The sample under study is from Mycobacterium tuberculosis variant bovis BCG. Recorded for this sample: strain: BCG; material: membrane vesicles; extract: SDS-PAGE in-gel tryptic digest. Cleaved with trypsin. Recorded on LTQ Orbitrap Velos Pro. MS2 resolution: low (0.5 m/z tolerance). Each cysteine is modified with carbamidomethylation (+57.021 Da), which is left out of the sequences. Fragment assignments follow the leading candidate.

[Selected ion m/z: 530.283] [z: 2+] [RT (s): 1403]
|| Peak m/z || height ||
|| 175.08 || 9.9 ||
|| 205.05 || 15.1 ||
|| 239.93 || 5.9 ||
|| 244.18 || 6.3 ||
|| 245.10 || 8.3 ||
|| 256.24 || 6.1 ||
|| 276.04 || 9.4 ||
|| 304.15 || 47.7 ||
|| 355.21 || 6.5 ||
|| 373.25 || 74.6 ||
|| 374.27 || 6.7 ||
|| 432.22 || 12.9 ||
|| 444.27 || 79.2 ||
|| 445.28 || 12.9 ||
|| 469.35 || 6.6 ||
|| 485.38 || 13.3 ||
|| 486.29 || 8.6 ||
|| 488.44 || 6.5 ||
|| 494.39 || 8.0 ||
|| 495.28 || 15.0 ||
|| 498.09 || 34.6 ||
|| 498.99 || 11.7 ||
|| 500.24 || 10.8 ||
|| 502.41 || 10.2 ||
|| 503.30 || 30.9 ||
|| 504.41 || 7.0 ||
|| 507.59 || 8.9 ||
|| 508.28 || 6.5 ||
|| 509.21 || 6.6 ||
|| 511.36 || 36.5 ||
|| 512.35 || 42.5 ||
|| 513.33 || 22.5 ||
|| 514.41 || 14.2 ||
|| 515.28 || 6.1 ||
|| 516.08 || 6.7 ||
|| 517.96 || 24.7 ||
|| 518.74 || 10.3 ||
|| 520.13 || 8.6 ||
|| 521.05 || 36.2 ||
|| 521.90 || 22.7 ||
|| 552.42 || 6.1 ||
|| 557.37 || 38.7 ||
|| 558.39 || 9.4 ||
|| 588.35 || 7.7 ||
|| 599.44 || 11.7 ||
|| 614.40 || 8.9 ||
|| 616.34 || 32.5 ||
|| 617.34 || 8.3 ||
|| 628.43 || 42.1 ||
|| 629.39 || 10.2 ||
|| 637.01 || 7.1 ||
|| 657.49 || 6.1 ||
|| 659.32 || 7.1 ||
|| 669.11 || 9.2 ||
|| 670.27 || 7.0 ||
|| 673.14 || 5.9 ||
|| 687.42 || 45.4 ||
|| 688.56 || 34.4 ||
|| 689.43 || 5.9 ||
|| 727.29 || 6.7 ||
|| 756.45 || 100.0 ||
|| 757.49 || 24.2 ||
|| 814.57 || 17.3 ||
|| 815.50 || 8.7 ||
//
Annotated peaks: 175.08 (y(1)), 205.05 (b(2)), 304.15 (b(3)), 355.21 (y(3)-H2O), 373.25 (y(3)), 374.27 (y(3) M+1), 432.22 (b(4)), 444.27 (y(4)), 445.28 (y(4) M+1), 503.30 (b(5)), 504.41 (b(5) M+1), 521.05 (prec-H2O(2+)), 557.37 (y(5)), 558.39 (y(5) M+1), 588.35 (a(6)), 616.34 (b(6)), 617.34 (b(6) M+1), 628.43 (y(6)), 629.39 (y(6) M+1), 687.42 (b(7)), 756.45 (y(7)), 757.49 (y(7) M+1)
Peptide call: M(+15.99)GVQALAPTR
Estimated confidence: 99%
Elemental formula: C44H78N14O14S | Monoisotopic mass: 1058.5543 Da | Bond coverage: 7 of 9 | Precursor neutral mass: 1058.551 Da